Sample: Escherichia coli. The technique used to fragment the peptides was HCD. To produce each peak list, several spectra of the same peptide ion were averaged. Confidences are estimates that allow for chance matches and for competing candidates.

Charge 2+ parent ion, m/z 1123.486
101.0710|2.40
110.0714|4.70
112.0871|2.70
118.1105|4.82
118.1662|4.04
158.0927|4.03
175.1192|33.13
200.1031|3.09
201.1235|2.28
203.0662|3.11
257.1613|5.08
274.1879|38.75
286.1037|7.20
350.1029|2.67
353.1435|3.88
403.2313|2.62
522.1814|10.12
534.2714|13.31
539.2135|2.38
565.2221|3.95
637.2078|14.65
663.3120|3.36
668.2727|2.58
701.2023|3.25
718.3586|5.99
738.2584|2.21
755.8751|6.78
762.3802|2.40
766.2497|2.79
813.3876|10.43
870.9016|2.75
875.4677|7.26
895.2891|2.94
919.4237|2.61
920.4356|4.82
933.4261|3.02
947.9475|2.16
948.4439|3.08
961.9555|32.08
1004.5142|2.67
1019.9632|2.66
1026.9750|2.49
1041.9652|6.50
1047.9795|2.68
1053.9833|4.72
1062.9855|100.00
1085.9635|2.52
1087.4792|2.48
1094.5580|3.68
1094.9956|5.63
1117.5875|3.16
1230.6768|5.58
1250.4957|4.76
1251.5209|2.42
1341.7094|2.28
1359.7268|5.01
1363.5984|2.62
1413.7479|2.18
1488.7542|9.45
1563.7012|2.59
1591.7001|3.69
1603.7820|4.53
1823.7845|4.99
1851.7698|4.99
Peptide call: C(+57.02)DMVDDEELLELVEMEVR with a sodium ion in place of a proton (+21.982 Da) (unlocalised) [0.99]
Assigned peaks:
101.0710|2.40 "unknown"
110.0714|4.70 "unknown"
112.0871|2.70 "imm R-NH3"
118.1105|4.82 "unknown"
118.1662|4.04 "unknown"
158.0927|4.03 "y1-NH3+"
175.1192|33.13 "y1+"
200.1031|3.09 "unknown"
201.1235|2.28 "unknown"
203.0662|3.11 "unknown"
257.1613|5.08 "y2-NH3+"
274.1879|38.75 "y2+"
286.1037|7.20 "unknown"
350.1029|2.67 "unknown"
353.1435|3.88 "unknown"
403.2313|2.62 "y3+"
522.1814|10.12 "unknown"
534.2714|13.31 "y4+"
539.2135|2.38 "unknown"
565.2221|3.95 "unknown"
637.2078|14.65 "unknown"
663.3120|3.36 "y5+"
668.2727|2.58 "unknown"
701.2023|3.25 "unknown"
718.3586|5.99 "unknown"
738.2584|2.21 "unknown"
755.8751|6.78 "unknown"
762.3802|2.40 "y6+"
766.2497|2.79 "unknown"
813.3876|10.43 "unknown"
870.9016|2.75 "y14++"
875.4677|7.26 "y7+"
895.2891|2.94 "unknown"
919.4237|2.61 "unknown"
920.4356|4.82 "y15++"
933.4261|3.02 "unknown"
947.9475|2.16 "unknown"
948.4439|3.08 "unknown"
961.9555|32.08 "unknown"
1004.5142|2.67 "y8+"
1019.9632|2.66 "unknown"
1026.9750|2.49 "unknown"
1041.9652|6.50 "unknown"
1047.9795|2.68 "unknown"
1053.9833|4.72 "unknown"
1062.9855|100.00 "unknown"
1085.9635|2.52 "unknown"
1087.4792|2.48 "unknown"
1094.5580|3.68 "unknown"
1094.9956|5.63 "unknown"
1117.5875|3.16 "y9+"
1230.6768|5.58 "y10+"
1250.4957|4.76 "unknown"
1251.5209|2.42 "unknown"
1341.7094|2.28 "y11-H2O+"
1359.7268|5.01 "y11+"
1363.5984|2.62 "unknown"
1413.7479|2.18 "unknown"
1488.7542|9.45 "y12+"
1563.7012|2.59 "unknown"
1591.7001|3.69 "unknown"
1603.7820|4.53 "y13+"
1823.7845|4.99 "unknown"
1851.7698|4.99 "unknown"